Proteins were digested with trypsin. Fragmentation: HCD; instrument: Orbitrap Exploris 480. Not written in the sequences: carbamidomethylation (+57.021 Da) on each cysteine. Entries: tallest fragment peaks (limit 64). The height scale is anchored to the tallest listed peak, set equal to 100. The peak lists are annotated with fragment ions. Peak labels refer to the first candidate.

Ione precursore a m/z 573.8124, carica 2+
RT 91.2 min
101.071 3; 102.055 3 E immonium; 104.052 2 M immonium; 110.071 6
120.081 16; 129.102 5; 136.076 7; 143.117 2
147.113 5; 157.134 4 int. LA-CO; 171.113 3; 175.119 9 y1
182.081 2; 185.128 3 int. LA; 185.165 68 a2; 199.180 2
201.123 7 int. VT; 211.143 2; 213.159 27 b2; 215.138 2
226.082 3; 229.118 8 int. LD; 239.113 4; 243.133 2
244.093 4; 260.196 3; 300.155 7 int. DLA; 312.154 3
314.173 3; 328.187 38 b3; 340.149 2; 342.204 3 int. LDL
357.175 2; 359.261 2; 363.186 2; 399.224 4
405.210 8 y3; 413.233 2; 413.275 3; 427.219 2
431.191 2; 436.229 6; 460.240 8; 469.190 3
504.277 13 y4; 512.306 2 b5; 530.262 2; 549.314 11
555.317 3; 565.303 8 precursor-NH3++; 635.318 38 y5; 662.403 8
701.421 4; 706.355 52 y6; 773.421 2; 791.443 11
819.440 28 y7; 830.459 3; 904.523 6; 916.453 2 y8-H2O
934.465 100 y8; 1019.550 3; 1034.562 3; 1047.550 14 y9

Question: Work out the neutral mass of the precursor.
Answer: 1145.610 Da, the result of (m/z minus 1.00728) times 2.

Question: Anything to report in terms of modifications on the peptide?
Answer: Modifications to report: none.

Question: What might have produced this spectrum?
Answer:
1. VLDLAMVTER	almost certain, 99%
Further peaks fit a co-eluting peptide: QDIEIIFNR [z=2] - b2 244.09, b3 357.18, y3 436.23, y4 549.31, y5 662.40, y6 791.44, y7 904.52, y8 1019.55